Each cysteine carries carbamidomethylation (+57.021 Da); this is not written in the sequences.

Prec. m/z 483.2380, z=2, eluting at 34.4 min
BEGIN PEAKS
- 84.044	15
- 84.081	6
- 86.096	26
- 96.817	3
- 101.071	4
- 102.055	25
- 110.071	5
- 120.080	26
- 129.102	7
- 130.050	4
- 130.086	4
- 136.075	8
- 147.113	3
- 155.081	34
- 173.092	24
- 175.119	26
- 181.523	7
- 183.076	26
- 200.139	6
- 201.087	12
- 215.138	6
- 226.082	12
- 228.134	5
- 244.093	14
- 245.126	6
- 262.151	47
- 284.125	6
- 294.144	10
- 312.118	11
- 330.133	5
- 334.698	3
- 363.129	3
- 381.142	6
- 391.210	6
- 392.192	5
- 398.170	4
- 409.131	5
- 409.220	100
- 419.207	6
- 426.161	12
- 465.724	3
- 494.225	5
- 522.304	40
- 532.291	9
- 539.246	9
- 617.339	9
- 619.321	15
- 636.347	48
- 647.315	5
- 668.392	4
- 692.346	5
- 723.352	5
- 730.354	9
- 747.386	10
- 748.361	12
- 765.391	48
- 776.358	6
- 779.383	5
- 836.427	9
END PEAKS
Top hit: EAENIFSR (confidence 99%)
Chemical formula: C41H64N12O15 | Cleavages seen: 7 of 7 | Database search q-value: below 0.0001 | Protein: Transmembrane protein (TGME49_253370, S8GTD8) | Residues: 630-637 | Observed mass: 964.461 Da | Order not fixed by the main ion series: none
Peak identities: 175.119 -> y1, 262.151 -> y2, 409.220 -> y3, 522.304 -> y4, 636.347 -> y5, 765.391 -> y6, 836.427 -> y7, 201.087 -> b2, 330.133 -> b3, 245.126 -> y2-NH3, 391.210 -> y3-H2O, 392.192 -> y3-NH3, 619.321 -> y5-NH3, 747.386 -> y6-H2O, 748.361 -> y6-NH3, 183.076 -> b2-H2O, 312.118 -> b3-H2O, 426.161 -> b4-H2O, 539.246 -> b5-H2O, 102.055 -> a1, 173.092 -> a2, 200.139 -> internal-NI-CO, 226.082 -> internal-EN-H2O, 228.134 -> internal-NI, 244.093 -> internal-EN, 84.044 -> imm(E-H2O), 86.096 -> imm(L/I), 120.080 -> imm(F)

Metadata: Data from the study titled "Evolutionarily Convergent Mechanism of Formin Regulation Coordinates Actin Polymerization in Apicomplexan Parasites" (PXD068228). The sample was prepared from Toxoplasma gondii ME49. Sample details: strain: ME49; extract: in-gel tryptic digest. The protein sample was treated with trypsin for digestion. Recorded on Orbitrap Eclipse.